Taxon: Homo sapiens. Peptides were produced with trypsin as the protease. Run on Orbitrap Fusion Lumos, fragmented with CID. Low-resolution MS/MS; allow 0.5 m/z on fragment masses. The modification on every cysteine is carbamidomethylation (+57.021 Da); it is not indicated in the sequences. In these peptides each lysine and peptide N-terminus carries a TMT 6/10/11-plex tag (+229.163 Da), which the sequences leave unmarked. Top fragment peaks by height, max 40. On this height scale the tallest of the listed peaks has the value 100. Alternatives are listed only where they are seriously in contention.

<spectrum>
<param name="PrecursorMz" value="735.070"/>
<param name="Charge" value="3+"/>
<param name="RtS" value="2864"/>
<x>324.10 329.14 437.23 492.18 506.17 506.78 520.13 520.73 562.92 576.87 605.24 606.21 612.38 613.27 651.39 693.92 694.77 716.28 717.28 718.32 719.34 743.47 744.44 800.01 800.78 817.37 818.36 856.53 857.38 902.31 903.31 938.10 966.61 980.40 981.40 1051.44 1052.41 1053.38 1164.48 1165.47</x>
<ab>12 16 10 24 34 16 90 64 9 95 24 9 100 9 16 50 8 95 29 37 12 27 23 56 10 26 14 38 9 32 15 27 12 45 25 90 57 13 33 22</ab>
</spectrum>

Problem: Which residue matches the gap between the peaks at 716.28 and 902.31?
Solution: Gap of 186.03 observed, consistent with residue mass 186.08 for tryptophan (W).

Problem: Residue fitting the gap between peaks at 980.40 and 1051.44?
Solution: The gap equals 71.04 and corresponds to alanine (A), which has a residue mass of 71.04.

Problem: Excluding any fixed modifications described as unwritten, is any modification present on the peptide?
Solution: No modification to report.

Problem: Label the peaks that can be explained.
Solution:
mz,ion
329.14,y3 +GPR
492.18,y4 +Y
605.24,y5 +L
718.32,y6 +L
817.37,y7 +V
980.40,y8 +Y
1051.44,y9 +A
1164.48,y10 +I
651.39,y11++ +H
716.28,b6
902.31,b7 +W
520.13,b8++ +H
576.87,b9++ +I
612.38,b10++ +A
693.92,b11++ +Y
743.47,b12++ +V
800.01,b13++ +L
856.53,b14++ +L
938.10,b15++ +Y
966.61,b16++ +G
606.21,y5 13C
717.28,b6 13C
719.34,y6 13C
818.36,y7 13C
903.31,b7 13C
981.40,y8 13C
1052.41,y9 13C
1165.47,y10 13C

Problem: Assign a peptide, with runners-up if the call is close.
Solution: LSGGGDWHIAYVLLYGPR (0.99)

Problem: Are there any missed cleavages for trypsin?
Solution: Missed cleavages: none.

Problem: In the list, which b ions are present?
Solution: b6, b7, b8, b9, b10, b11, b12, b13, b14, b15 and b16.